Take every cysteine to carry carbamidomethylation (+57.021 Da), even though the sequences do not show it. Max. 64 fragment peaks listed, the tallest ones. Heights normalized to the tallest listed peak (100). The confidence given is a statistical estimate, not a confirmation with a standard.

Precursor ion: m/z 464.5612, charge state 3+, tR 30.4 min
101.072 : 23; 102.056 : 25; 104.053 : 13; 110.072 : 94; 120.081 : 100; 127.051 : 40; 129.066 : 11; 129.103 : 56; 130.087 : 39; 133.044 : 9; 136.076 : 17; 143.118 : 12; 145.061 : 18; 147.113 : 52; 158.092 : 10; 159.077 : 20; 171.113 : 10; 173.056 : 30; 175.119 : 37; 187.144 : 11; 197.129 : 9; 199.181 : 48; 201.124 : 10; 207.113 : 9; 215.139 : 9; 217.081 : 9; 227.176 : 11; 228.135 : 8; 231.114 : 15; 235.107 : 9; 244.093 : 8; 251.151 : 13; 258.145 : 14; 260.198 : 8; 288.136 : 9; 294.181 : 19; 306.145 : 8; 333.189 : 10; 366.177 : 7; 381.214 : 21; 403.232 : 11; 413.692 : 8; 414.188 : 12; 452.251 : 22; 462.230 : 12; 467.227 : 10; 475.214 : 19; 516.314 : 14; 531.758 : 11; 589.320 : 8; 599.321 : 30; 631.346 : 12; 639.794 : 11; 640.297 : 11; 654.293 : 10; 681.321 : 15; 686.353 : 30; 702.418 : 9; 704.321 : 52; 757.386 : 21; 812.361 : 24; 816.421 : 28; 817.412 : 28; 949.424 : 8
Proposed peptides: {"ITDLHMSNGFEK": "99%"}
Modifications: none
Error: +4.8 ppm
Intensity explained: 41%
Backbone bonds with an ion: 7 of 11
Residues the ladder does not order: S7-E11
Identified fragments: Imm-E (102.056); Imm-M (104.053); Imm-H (110.072); Imm-F (120.081); y1-H2O (129.103); y1-NH3 (130.087); y1 (147.113); a2 (187.144); b2-H2O (197.129); b2 (215.139); y2-H2O (258.145); int(DLH) (366.177); int(TDLH) (467.227); y8²⁺ (475.214); y9²⁺ (531.758); y11²⁺ (639.794); y11²⁺ iso1 (640.297); y6 (681.321); y7 (812.361); y8 (949.424)

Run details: Cleavage enzyme: trypsin. Which fragmentation method? HCD.